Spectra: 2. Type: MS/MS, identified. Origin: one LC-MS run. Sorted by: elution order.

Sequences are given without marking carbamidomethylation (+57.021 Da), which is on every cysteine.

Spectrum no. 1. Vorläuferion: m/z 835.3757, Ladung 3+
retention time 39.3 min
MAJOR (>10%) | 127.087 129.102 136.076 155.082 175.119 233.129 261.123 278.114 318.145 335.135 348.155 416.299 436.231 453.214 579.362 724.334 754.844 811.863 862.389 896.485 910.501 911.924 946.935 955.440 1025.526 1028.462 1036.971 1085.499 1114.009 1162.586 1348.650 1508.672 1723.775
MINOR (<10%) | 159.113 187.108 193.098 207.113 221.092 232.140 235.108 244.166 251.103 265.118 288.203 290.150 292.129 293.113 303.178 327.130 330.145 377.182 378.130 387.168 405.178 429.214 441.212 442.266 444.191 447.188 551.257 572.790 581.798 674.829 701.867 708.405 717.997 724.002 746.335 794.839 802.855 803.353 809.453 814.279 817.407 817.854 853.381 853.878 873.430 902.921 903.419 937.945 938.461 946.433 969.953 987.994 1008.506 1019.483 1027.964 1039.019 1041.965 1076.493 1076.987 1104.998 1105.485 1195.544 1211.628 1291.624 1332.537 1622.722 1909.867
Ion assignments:
- y1 +R, 175.119
- y2 +L, 288.203
- y3 +K, 416.299
- y4 +Y, 579.362
- y5 +E, 708.405
- y6 +T, 809.453
- y7 +T, 910.501
- y8 +D, 1025.526
- y9 +H, 1162.586
- y9++, 581.798
- y10 +E, 1291.624
- y11 +G, 1348.650
- y11++, 674.829
- y12 +C, 1508.672
- y12++, 754.844
- y13 +N, 1622.722
- y13++, 811.863
- y14 +T, 1723.775
- y14++, 862.389
- y15++ +V, 911.924
- y16 +S, 1909.867
- y16++, 955.440
- y17++ +Y, 1036.971
- y18++ +P, 1085.499
- y18+++, 724.002
- y19++ +G, 1114.009
- y20++ +Y, 1195.544
- b2 +[Carbamyl]-AY, 278.114
- b3 +G, 335.135
- y8-NH3, 1008.506
- y9-H2O++, 572.790
- y12-NH3++, 746.335
- y13-H2O++, 802.855
- y13-NH3++, 803.353
- y14-H2O++, 853.381
- y14-NH3++, 853.878
- y15-H2O++, 902.921
- y15-NH3++, 903.419
- y16-H2O++, 946.433
- y16-NH3++, 946.935
- y17-H2O++, 1027.964
- y17-NH3++, 1028.462
- y18-H2O++, 1076.493
- y18-NH3++, 1076.987
- y19-H2O++, 1104.998
- int. GP-CO, 127.087
- int. GP, 155.082
- int. SV-CO, 159.113
- int. SV, 187.108
- int. YG-CO, 193.098
- int. YG, 221.092
- int. PY-CO, 233.129
- int. YS, 251.103
- int. PY, 261.123
- int. EY-CO, 265.118
- int. EY, 293.113
- int. YGP, 318.145
- int. PYS-H2O, 330.145
- int. PYS, 348.155
- int. GPYS, 405.178
- imm Y, 136.076
Candidates: {"[Carbamyl]-AYGPYSVTNCGEHDTTEYKLR": "99%"}

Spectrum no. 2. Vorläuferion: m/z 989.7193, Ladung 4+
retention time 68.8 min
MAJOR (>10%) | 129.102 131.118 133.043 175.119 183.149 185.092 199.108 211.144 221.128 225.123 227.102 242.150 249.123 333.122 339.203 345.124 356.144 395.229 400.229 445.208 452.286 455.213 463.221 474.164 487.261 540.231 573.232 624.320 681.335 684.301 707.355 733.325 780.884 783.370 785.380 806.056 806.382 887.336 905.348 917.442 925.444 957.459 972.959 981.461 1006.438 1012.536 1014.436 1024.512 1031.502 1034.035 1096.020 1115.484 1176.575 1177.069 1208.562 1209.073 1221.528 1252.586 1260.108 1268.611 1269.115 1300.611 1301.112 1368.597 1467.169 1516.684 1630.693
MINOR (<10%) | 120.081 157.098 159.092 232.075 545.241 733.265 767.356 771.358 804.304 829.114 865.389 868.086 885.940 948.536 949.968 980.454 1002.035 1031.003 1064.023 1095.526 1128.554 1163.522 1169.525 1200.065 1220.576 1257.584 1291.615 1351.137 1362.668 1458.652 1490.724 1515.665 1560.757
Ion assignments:
- y1 +R, 175.119
- y4 +PAG, 400.229
- y5 +S, 487.261
- y6 +H, 624.320
- y7 +M[Oxidation], 771.358
- y9 +KL, 1012.536
- y12++ +SFD, 681.335
- y14 +AQ, 1560.757
- y14++, 780.884
- y16++ +SW, 917.442
- y17++ +Q, 981.461
- y18++ +V, 1031.003
- y19++ +E, 1095.526
- y21++ +PE, 1208.562
- y21+++, 806.056
- y23++ +PS, 1300.611
- y24++ +T, 1351.137
- b2 +LQ, 242.150
- b3 +P, 339.203
- b4 +L, 452.286
- b8, 925.444
- b9 +V, 1024.512
- y7-CH4SO, 707.355
- y9-CH4SO, 948.536
- y17-NH3++, 972.959
- y21-CH4SO++, 1176.575
- y21-NH3++, 1200.065
- y23-CH4SO++, 1268.611
- y23-H2O++, 1291.615
- b2-NH3, 225.123
- int. CAT, 333.122
- int. PSC, 345.124
- int. PEE, 356.144
- int. PLPS, 395.229
- int. PEEV, 455.213
- int. PSCE, 474.164
- int. PSPEE, 540.231
- int. PSCEV, 573.232
- int. PLPSCE, 684.301
- int. PSCEVC, 733.265
- imm F, 120.081
- imm C(cam), 133.043
- imm W, 159.092
- y18++ iso1, 1031.502
- y19++ iso1, 1096.020
- y21-CH4SO++ iso1, 1177.069
- y21++ iso1, 1209.073
- y23-CH4SO++ iso1, 1269.115
- y23++ iso1, 1301.112
Candidates: {"LQPLPSCEVCATPSPEEVQSWAQSFDKLM[Oxidation]HSPAGR": "99%"}

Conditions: The sample derives from Homo sapiens. Conditions of this sample: clinical group: histologically normal; time: adult; material: natural killer cells; extract: basic reversed-phase peptide fractionation; method: basic reversed-phase fractionation, LTQ Orbitrap Elite; fraction: 26. The proteins had been digested by trypsin. The spectra were recorded with HCD fragmentation.